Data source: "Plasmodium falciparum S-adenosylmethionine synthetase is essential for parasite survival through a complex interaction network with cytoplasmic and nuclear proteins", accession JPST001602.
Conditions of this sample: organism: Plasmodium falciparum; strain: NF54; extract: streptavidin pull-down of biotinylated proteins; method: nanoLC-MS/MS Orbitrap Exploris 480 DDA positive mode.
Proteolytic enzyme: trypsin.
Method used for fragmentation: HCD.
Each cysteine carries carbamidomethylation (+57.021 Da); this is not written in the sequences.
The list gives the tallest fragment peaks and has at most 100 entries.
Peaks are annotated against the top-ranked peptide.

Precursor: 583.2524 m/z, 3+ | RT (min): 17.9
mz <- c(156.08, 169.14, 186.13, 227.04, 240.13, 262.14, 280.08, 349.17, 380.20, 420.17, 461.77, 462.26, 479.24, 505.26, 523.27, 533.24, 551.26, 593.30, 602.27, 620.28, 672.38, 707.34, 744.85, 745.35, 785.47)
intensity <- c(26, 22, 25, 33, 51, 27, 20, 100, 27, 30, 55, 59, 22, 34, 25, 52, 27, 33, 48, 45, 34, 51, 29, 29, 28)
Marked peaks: 262.14 [y2], 349.17 [y3], 420.17 [b4-H2O], 462.26 [y4], 523.27 [a5], 533.24 [b5-H2O], 551.26 [b5], 593.30 [y5], 620.28 [b6-H2O], 707.34 [y6]
ID: EGNHISCNENMISDK
ID confidence: highly likely
Order not fixed by the main ion series: E1-I5, S6-E9, D14-K15